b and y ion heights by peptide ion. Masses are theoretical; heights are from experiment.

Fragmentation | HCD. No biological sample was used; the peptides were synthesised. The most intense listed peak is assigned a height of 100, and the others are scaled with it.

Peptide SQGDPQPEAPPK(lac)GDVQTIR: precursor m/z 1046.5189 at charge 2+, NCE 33
175.119 ... 12 <y1>;
216.098 ... 14 <b2>;
388.146 ... 17 <b4>;
389.251 ... 4 <y3>;
485.199 ... 4 <b5>;
517.309 ... 4 <y4>;
591.828 ... 29 <y10(2+)>;
613.258 ... 22 <b6>;
616.378 ... 13 <y5>;
627.346 ... 3 <y11(2+)>;
731.405 ... 3 <y6>;
740.394 ... 12 <y13(2+)>;
788.426 ... 7 <y7>;
839.353 ... 3 <b8>;
910.390 ... 11 <b9>;
1085.595 ... 11 <y9>;
1182.648 ... 100 <y10>;
1253.685 ... 17 <y11>;
1382.727 ... 3 <y12>;
1479.780 ... 67 <y13>;
1704.891 ... 5 <y15>

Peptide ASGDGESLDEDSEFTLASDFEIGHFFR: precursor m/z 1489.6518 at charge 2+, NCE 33
175.119 ... 34 <y1>;
663.336 ... 71 <y5>;
776.420 ... 43 <y6>;
905.463 ... 28 <y7>;
1052.531 ... 100 <y8>;
1254.590 ... 74 <y10>;
1325.627 ... 91 <y11>;
1438.711 ... 24 <y12>;
1539.759 ... 53 <y13>;
1686.828 ... 21 <y14>

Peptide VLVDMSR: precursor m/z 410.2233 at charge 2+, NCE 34
175.119 ... 29 <y1>;
213.160 ... 24 <b2>;
262.151 ... 5 <y2>;
393.191 ... 71 <y3>;
508.218 ... 47 <y4>;
607.287 ... 100 <y5>;
720.371 ... 32 <y6>

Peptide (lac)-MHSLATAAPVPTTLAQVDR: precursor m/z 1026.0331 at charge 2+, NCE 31
175.119 ... 73 <y1>;
290.146 ... 6 <y2>;
341.128 ... 32 <b2>;
389.214 ... 15 <y3>;
428.160 ... 86 <b3>;
517.273 ... 12 <y4>;
541.244 ... 31 <b4>;
550.309 ... 2 <y10(2+)>;
588.310 ... 16 <y5>;
612.281 ... 72 <b5>;
625.316 ... 33 <b12(2+)>;
713.329 ... 33 <b6>;
755.915 ... 3 <y15(2+)>;
784.366 ... 32 <b7>;
812.457 ... 1 <y16(2+)>;
855.403 ... 40 <b8>;
881.464 ... 8 <b17(2+)>;
924.502 ... 13 <y18(2+)>;
952.456 ... 11 <b9>;
1000.542 ... 29 <y9>;
1196.663 ... 100 <y11>;
1267.700 ... 26 <y12>;
1338.738 ... 15 <y13>;
1439.785 ... 14 <y14>;
1463.756 ... 1 <b14>;
1510.822 ... 15 <y15>;
1623.906 ... 2 <y16>;
1710.938 ... 2 <y17>